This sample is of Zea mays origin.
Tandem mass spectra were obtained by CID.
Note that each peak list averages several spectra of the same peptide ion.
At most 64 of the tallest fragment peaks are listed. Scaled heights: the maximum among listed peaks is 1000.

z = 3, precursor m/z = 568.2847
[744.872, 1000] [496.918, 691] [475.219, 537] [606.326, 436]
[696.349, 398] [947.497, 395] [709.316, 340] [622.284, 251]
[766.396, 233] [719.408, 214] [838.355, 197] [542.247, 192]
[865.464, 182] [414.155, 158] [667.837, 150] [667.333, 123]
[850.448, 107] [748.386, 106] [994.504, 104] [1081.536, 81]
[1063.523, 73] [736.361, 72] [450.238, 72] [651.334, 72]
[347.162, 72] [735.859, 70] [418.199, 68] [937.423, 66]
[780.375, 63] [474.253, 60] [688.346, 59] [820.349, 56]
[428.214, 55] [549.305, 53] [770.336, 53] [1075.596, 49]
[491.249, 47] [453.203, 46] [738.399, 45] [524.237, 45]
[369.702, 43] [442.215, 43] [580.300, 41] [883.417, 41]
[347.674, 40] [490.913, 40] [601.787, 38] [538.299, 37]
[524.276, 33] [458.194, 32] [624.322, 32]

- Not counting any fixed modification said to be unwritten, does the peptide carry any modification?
  No.

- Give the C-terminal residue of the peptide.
  Arginine [R].

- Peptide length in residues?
  Residue count: 16.

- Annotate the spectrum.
  y3 +DGR: 347.16
y4 +A: 418.20
y5 +G: 475.22
y6 +F: 622.28
y7 +S: 709.32
y8 +E: 838.36
y9 +V: 937.42
b5: 580.30
b6 +S: 667.33
b7 +V: 766.40
b8 +V: 865.46
b9 +E: 994.50
b10 +S: 1081.54
y5-NH3: 458.19
y8-H2O: 820.35
b7-H2O: 748.39
b10-H2O: 1063.52
a7: 738.40
IDHS internal: 453.20

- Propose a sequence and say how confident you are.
  TLIDHSVVESFGADGR
ID confidence: 0.99

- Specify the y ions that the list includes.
  y3, y4, y5, y6, y7, y8 and y9.

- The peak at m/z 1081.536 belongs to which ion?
  Identity of m/z 1081.536: b10 - the first 10 residues (TLIDHSVVES), charge 1+.

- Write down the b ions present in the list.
  b5, b6, b7, b8, b9 and b10.